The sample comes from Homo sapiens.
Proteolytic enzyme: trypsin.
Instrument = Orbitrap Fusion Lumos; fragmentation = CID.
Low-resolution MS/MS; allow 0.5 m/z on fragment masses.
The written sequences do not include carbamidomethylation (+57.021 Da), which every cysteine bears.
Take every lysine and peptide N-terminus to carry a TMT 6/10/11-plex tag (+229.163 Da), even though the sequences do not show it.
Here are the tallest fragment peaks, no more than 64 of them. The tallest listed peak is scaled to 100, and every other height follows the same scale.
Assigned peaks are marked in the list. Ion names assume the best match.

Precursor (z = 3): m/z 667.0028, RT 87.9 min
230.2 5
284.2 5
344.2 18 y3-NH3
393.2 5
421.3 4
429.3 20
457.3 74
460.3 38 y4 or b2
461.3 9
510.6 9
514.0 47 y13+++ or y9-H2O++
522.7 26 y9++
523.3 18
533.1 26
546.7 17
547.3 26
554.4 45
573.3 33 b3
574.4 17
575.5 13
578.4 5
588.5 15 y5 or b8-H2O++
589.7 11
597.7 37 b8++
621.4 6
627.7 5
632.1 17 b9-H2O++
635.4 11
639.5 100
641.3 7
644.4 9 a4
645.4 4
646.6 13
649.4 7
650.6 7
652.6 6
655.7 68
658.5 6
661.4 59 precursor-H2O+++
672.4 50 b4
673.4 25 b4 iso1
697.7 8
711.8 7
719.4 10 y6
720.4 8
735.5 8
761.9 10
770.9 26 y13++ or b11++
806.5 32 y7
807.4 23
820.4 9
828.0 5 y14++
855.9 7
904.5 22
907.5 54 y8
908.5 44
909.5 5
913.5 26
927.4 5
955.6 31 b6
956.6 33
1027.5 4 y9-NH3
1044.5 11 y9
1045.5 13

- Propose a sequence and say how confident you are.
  {"DDIVPWHTSMQVADR": "99%"}

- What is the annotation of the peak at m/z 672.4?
  m/z: 672.4 | Ion: b4 | Description: the first 4 residues (DDIV), charge 1+

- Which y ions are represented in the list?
  y6, y7, y8, y9 and y14.